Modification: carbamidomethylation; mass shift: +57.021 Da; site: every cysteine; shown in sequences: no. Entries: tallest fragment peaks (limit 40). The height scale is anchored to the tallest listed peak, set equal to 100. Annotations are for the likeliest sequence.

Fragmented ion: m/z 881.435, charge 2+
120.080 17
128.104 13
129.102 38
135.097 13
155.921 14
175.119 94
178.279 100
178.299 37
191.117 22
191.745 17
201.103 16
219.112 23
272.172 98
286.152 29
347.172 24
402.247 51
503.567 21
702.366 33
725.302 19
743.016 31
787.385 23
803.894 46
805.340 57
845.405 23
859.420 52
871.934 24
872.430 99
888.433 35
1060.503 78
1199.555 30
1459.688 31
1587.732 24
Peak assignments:
ion	m/z
y(1)	175.119
y(3)	402.247
y(9)	1060.503
b(2)	219.112
b(3)	347.172
b(6)	702.366
b(8)	888.433
b(13)	1459.688
b(14)	1587.732
y(2)-NH3	286.152
y(10)-NH3	1199.555
b(2)-H2O	201.103
a(2)	191.117
prec-H2O^2	872.430
immonium F	120.080
Ranked matches:
  AFQAQRGESQQEVQR (confidence 0.99)
Explained intensity: 49%
Cleavages seen: 7 of 14
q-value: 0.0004
Protein match: Nuclear mitotic apparatus protein 1 (Numa1, E9Q7G0)
Protein positions: 1556-1570
Organism: Mus musculus
Neutral mass: 1760.855 Da
Residues whose order the peaks leave open: A1-F2, A4-R6, G7-E8, S9-E12

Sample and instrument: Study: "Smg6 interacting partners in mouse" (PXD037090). Taxonomy: Mus musculus. The sample: material: chromatoid body from testis; genotype: Smg6 germ-cell conditional knockout (Ngn3-Cre); extract: DDX4 immunoprecipitation (chromatoid body isolation). The peptides result from digestion with trypsin. The fragmentation method was HCD, and the measurements were made on LTQ Orbitrap Elite.